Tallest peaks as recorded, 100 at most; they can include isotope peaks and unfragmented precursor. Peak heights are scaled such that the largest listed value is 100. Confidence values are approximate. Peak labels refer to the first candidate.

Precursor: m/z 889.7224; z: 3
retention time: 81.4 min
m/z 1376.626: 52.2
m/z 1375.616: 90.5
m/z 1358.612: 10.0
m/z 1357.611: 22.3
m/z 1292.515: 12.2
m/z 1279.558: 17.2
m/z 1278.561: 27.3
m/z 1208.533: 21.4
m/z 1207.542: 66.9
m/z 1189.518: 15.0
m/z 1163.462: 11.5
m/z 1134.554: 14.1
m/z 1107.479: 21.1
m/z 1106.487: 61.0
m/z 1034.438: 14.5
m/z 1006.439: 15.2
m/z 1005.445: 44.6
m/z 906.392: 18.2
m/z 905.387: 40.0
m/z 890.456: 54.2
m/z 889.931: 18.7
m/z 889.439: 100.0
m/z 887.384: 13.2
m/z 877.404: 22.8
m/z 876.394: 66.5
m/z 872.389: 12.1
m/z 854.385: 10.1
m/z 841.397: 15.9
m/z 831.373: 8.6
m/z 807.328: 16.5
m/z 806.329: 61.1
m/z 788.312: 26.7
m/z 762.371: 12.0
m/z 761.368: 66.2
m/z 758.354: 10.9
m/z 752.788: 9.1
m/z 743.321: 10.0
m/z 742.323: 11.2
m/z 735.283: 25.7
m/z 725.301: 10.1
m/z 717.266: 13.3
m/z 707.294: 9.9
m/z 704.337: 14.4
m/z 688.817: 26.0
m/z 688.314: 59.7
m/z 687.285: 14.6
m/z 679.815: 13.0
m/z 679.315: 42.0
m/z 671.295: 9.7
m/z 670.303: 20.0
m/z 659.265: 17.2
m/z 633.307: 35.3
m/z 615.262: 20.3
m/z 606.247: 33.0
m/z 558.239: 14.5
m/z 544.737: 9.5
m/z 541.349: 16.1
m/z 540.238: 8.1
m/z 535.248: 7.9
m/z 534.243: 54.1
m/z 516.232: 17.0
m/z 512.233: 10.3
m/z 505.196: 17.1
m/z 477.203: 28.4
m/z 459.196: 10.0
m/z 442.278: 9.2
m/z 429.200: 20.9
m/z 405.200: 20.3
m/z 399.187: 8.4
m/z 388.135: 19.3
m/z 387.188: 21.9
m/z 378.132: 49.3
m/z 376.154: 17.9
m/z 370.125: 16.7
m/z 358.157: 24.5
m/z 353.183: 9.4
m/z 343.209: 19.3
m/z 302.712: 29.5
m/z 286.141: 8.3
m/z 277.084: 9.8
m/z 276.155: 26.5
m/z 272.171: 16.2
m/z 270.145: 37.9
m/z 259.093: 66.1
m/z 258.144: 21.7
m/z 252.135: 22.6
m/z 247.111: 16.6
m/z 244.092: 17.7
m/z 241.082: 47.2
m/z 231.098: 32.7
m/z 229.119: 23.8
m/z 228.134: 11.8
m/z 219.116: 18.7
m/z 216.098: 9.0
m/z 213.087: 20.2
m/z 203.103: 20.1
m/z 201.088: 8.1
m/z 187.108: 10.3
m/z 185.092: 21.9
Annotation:
y2 +EK 276.16
y3 +E 405.20
y3++ 203.10
y4 +E 534.24
y5 +V 633.31
y6 +A 704.34
y7 +G 761.37
y8 +D 876.39
y9 +E 1005.45
y10 +T 1106.49
y11 +T 1207.54
y12 +A 1278.56
y13 +P 1375.62
y13++ 688.31
b2 +TE 231.10
b3 +M[Oxidation] 378.13
b4 +V 477.20
b5 +E 606.25
b6 +E 735.28
b7 +A 806.33
b8 +V 905.39
b9 +E 1034.44
b10 +E 1163.46
b11 +E 1292.52
y2-H2O 258.14
y3-H2O 387.19
y4-H2O 516.23
y10-H2O++ 544.74
y11-H2O 1189.52
y13-H2O 1357.61
y13-H2O++ 679.32
b2-H2O 213.09
b4-H2O 459.20
b6-H2O 717.27
b7-CH4SO 742.32
b7-H2O 788.31
b8-CH4SO 841.40
b8-H2O 887.38
a6 707.29
a9 1006.44
internal EA 201.09
internal M[Oxidation]V-CO 219.12
internal GAV 228.13
internal VE 229.12
internal EE-H2O 241.08
internal DGA 244.09
internal M[Oxidation]V 247.11
internal PAT-H2O 252.14
internal EE 259.09
internal PAT 270.15
internal EM[Oxidation] 277.08
internal EEE-H2O 370.13
internal EM[Oxidation]V 376.15
internal EEE 388.14
internal EPAT 399.19
internal VEEA 429.20
internal EM[Oxidation]VE 505.20
internal PATTED 615.26
y4 isotope 535.25
y13-H2O++ isotope 679.82
y13++ isotope 688.82
b7-CH4SO isotope 743.32
y7 isotope 762.37
b7 isotope 807.33
y8 isotope 877.40
b8 isotope 906.39
y12 isotope 1279.56
y13-H2O isotope 1358.61
y13 isotope 1376.63
Candidate: TEM[Oxidation]VEEAVEEEPATTEDGAVEEEK (prob. 0.99)
Modifications: oxidation on M3
Molecular formula: C108H171N25O51S
Error: +6.6 ppm
Bond coverage: 21 of 23
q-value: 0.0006
Protein's organism: Caenorhabditis elegans
Precursor neutral mass: 2666.145 Da
Order not fixed by the main ion series: T1-E2, E23-K24

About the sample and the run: Organisms in this study: Caenorhabditis elegans and Homo sapiens. Protein digestion was performed with trypsin. Instrument: Q Exactive HF (fragmentation by HCD).